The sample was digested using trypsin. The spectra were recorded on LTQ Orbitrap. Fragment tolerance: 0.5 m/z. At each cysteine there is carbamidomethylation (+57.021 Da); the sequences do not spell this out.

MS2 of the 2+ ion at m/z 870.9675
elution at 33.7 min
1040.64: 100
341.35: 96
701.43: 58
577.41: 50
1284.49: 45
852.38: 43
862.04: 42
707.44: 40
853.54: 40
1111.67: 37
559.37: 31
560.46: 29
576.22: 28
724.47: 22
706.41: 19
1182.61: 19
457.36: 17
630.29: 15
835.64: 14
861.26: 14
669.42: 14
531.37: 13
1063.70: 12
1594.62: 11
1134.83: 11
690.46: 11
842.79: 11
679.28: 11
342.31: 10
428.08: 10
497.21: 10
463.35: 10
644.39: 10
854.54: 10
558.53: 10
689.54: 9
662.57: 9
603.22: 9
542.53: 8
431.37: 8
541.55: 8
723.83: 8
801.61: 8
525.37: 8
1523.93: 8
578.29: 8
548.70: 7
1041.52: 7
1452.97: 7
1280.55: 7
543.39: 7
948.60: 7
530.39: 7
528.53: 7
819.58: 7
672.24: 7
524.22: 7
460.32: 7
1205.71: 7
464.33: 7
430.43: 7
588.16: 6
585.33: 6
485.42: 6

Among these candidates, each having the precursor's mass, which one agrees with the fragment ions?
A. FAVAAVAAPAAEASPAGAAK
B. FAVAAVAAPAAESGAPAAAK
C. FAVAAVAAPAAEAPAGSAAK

FAVAAVAAPAAESGAPAAAK, option B.

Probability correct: 0.99
Fragment assignments: {"y12": 1040.64, "b8": 701.43, "b15": 1284.49, "p-H2O++": 862.04, "y13": 1111.67, "b6": 559.37, "y14": 1182.61, "y5": 457.36, "b7": 630.29, "a6": 531.37, "b19": 1594.62, "y11-H2O++": 463.35, "y9": 801.61, "b18": 1523.93, "y12 13C": 1041.52, "b17": 1452.97, "y6": 528.53, "y8": 672.24, "b5": 460.32, "y7": 585.33}